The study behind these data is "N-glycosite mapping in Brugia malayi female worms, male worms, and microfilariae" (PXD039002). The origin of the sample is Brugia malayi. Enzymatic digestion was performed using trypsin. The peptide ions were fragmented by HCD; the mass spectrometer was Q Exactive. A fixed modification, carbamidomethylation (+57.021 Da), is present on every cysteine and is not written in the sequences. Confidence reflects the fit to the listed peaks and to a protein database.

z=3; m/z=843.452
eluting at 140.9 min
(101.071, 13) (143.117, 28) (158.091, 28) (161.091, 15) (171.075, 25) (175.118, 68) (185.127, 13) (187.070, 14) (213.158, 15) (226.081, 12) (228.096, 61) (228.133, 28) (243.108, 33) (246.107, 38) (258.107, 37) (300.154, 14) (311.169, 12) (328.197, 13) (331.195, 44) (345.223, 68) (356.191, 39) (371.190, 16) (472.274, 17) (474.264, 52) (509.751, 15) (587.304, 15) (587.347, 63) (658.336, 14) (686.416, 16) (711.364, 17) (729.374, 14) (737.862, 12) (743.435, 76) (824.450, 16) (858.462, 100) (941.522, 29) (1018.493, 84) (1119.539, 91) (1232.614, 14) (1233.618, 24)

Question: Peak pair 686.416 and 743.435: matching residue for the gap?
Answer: Here the gap is 57.019, a match for glycine (G) with its residue mass of 57.021.

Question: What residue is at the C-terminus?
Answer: Residue: arginine (R).

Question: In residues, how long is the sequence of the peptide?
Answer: 24 residues long.

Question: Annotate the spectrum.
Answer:
y1: 175.12
y3: 345.22
y4: 474.26
y5: 587.35
y6: 686.42
y7: 743.44
y8: 858.46
y9: 1018.49
y9 2+: 509.75
y10: 1119.54
y11: 1232.61
y13 2+: 737.86
b3: 246.11
b5: 472.27
b6: 587.30
b7: 658.34
b8: 729.37
b10: 941.52
y1-NH3: 158.09
y3-NH3: 328.20
b2-H2O: 171.08
b3-H2O: 228.10
b8-H2O: 711.36
b9-H2O: 824.45
a2: 161.09
int AL: 185.13
int DA: 187.07
int LV: 213.16
int LN: 228.13
int NQ: 243.11
int DAA: 258.11
int LDA: 300.15
int LNQ: 356.19
int LDAA: 371.19
imm Q: 101.07

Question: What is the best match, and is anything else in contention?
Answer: TSGLLDAALVLNQLTCN(deam)GVLEGIR, 0.99

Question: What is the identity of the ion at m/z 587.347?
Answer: Assignment for m/z 587.347: y5, i.e. the last 5 residues (LEGIR), charge 1+.

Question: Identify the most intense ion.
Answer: At m/z 858.462 the ion is y8, which denotes the last 8 residues (NGVLEGIR), charge 1+.

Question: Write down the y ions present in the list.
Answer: y1, y3, y4, y5, y6, y7, y8, y9, y10, y11 and y13.